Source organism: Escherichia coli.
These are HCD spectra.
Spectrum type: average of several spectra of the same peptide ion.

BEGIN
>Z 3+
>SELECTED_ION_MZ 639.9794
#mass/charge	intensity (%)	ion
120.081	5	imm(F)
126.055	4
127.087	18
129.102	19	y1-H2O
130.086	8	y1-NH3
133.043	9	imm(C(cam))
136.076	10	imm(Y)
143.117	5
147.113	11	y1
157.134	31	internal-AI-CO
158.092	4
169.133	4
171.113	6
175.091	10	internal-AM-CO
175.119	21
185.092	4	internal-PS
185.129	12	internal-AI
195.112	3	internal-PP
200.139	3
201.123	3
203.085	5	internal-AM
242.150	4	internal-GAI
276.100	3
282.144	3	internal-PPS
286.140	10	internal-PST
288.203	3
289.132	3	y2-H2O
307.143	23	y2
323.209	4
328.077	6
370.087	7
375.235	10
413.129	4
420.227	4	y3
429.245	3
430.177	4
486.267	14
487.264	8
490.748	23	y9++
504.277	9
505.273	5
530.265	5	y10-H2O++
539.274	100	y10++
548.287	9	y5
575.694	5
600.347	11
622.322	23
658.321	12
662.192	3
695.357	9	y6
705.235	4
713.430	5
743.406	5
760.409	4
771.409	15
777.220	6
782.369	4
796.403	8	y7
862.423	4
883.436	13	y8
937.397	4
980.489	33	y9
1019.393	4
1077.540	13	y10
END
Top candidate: TINYFAMPPSTFGAIC(cam)K
Estimated confidence: firm, 99%
Alternatives: none in contention
Modifications: carbamidomethylation on C16; Molecular formula: C88H132N20O24S2; Calculated mass: 1916.9165 Da; Backbone bonds with an ion: 9 of 16; Protein match: Glucose-6-phosphate 1-dehydrogenase (zwf, P0AC53); Position in protein: 113-129; Residues whose order the peaks leave open: T1-M7, G13-A14